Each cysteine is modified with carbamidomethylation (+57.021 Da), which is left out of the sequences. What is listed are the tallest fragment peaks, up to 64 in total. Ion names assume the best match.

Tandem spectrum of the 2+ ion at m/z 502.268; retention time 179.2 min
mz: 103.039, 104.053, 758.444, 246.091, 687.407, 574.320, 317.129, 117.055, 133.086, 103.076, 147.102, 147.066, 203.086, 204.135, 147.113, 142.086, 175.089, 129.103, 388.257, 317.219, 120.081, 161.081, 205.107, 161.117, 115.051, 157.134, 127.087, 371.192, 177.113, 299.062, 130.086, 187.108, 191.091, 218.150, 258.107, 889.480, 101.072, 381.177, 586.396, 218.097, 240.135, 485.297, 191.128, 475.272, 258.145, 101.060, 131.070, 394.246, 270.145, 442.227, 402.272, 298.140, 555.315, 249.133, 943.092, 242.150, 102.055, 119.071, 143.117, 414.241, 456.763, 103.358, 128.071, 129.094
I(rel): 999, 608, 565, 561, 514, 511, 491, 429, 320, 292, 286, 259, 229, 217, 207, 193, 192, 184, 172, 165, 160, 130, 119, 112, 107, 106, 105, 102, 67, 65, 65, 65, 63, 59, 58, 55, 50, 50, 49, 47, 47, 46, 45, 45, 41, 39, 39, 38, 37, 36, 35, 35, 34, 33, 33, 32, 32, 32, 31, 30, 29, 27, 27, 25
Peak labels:
y1 +K 147.11
y2 +G 204.14
y3 +L 317.22
y4 +A 388.26
y6 +AD 574.32
y7 +I 687.41
y8 +A 758.44
y9 +M 889.48
b1 +(carb)-A 115.05
b2 +M 246.09
b3 +A 317.13
y1-H2O 129.10
y1-NH3 130.09
y2-NH3 187.11
a2 218.10
int. MA-CO 175.09
int. MA 203.09
int. ALG 242.15
int. ADA 258.11
int. AIAD 371.19
imm(M) 104.05
Call: (carb)-AMAIADALGK (confidence 99%)
PTMs: carbamylation on the N-terminus
Elemental formula: C42H74N12O14S
Monoisotopic mass: 1002.5168 Da
Matched intensity: 52%
Precursor neutral mass: 1002.521 Da
Residues the ladder does not order: A5-D6

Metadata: Sample source (organism): Homo sapiens. Sample details: method: Q Exactive, LC-MS/MS. enzyme=trypsin. Spectra were acquired by HCD fragmentation.